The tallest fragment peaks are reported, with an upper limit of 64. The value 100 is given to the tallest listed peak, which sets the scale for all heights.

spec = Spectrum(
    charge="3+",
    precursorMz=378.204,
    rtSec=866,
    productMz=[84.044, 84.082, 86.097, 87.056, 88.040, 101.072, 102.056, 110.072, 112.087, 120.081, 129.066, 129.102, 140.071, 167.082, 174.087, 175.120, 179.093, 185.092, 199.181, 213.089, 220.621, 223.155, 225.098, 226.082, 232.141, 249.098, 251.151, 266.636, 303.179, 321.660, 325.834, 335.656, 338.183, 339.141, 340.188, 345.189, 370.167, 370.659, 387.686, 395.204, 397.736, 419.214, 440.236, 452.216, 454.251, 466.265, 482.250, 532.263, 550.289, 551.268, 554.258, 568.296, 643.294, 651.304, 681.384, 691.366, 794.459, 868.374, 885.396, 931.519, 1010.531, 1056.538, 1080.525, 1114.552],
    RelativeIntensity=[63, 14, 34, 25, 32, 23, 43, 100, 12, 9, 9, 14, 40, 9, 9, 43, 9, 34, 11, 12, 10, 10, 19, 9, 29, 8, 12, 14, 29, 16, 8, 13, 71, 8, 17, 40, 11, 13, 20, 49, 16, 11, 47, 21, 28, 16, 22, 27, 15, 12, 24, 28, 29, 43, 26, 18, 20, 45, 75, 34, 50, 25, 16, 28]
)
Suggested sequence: NSHLIQHQR (0.99)
Modified residues: none; Theoretical neutral mass: 1131.5897 Da; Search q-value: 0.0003; Protein match: Zinc finger protein 655 (ZNF655, Q8N720); Organism: Homo sapiens; Measured neutral mass: 1131.590 Da; Residues the ladder does not order: none
Peak labels: [(110.072, "Imm-H"), (338.183, "b6-H2O^2+"), (84.044, "Imm-Q-NH3"), (440.236, "y3"), (175.120, "y1"), (86.097, "Imm-L/I"), (931.519, "y7"), (303.179, "y2"), (568.296, "y4"), (681.384, "y5"), (87.056, "a1"), (101.072, "Imm-Q"), (794.459, "y6"), (340.188, "y8^3+"), (466.265, "y7^2+"), (397.736, "y6^2+"), (112.087, "Imm-R-NH3"), (551.268, "y4-NH3"), (220.621, "y3^2+"), (174.087, "a2"), (339.141, "b3")]

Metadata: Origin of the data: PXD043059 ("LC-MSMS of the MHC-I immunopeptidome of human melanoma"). Organism of origin: Homo sapiens. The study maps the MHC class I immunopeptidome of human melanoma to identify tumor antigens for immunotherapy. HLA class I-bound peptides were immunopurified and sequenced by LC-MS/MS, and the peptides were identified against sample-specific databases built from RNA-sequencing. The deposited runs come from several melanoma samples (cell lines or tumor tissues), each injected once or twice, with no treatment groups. Recorded for this sample: extract: MHC class I immunoprecipitated peptides. The samples were not digested with a protease. Tandem mass spectra were obtained on orbitrap.